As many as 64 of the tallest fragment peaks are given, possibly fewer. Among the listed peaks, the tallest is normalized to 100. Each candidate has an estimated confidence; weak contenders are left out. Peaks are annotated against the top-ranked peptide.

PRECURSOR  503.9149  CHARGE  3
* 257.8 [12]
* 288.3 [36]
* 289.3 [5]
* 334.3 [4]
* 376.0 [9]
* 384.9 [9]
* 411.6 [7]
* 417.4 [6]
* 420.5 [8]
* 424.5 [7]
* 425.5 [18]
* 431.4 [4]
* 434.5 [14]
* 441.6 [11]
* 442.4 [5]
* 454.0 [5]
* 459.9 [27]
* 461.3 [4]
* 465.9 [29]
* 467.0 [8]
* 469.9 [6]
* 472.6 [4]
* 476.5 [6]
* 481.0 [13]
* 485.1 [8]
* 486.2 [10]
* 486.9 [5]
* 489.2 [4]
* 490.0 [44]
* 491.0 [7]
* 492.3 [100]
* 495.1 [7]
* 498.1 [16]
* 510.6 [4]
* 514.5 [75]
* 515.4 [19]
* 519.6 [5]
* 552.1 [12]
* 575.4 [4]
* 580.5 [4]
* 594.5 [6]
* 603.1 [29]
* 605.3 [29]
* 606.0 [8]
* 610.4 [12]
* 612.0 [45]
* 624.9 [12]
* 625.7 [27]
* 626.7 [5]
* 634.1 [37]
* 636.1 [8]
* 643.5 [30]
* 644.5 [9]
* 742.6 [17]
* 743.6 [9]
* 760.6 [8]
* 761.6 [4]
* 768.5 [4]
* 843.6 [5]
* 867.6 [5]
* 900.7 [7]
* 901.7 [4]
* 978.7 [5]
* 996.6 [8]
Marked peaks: y2 (288.3), y3 (417.4), y4 (514.5), y4^2 (257.8), y5 (643.5), y6 (742.6), y7 (843.6), y8 (900.7), y9^2 (519.6), y11^2 (634.1), y12^3 (465.9), b5 (610.4), b6^2 (334.3), b7 (768.5), b7^2 (384.9), b8 (867.6), b8^2 (434.5), b9 (996.6), b11^2 (612.0), b7-H2O^2 (376.0), b8-H2O^2 (425.5), b9-H2O^2 (490.0), b11-H2O^2 (603.1), p-H2O^3 (498.1), y4+i (515.4), y5+i (644.5), y6+i (743.6), y8+i (901.7)
Sequence: DKNDHGTVEPEIR [99%]
Modifications: none
Elemental formula: C62H100N20O24
Precursor mass error: +0.6 ppm
Intensity explained: 57%
Backbone bonds with an ion: 10 of 12

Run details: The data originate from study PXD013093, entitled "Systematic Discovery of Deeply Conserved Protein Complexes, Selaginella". Material from Selaginella moellendorffii was analysed. Sample conditions: run type: fraction series; material: green tissue; extract: native protein extract, size exclusion chromatography; fraction: SEC fraction 06. Protein cleavage by trypsin. Data acquired on Orbitrap Fusion Lumos. Fragment tolerance: 0.5 m/z.